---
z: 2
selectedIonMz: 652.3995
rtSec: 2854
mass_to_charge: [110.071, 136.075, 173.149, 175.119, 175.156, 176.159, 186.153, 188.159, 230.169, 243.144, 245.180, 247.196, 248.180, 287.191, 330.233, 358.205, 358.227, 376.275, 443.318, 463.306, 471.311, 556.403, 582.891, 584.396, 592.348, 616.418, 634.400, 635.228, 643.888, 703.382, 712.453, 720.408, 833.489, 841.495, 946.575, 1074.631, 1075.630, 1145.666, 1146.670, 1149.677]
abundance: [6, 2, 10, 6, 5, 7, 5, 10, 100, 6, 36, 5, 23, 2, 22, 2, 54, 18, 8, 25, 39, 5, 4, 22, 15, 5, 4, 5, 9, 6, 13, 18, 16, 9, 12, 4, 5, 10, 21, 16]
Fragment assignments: y1+ +K[+229.1629] at 376.275, y2+ +S at 463.306, y3+ +E at 592.348, y4+ +Q at 720.408, y5+ +I at 833.489, y6+ +L at 946.575, b1+ +[+229.1629]-Q at 358.227, b2+ +L at 471.311, b3+ +I at 584.396, b4+ +Q at 712.453, b5+ +E at 841.495, y4-NH3+ at 703.382, a1+ at 330.233, a2+ at 443.318, a3+ at 556.403, prec-NH3++ at 643.888, whole tag at 230.169
Proposed peptide: [+229.1629]-QLIQESK[+229.1629]
Confidence: 99%
Modified residues: a TMT 6/10/11-plex tag on the N-terminus and a TMT 6/10/11-plex tag on K7
Molecular formula: C52[13C]8H104N12[15N]2O17
Error: -5.2 ppm

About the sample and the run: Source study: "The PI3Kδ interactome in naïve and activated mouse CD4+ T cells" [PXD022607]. Sample source (organism): Mus musculus. Sample details: material: CD4+ T cell blasts; extract: streptavidin affinity purification; mixed: p110δ-AviTag vs control pull-down, unstimulated vs TCR-stimulated. Protease used: trypsin. Instrument: Q Exactive Plus; fragmentation: HCD.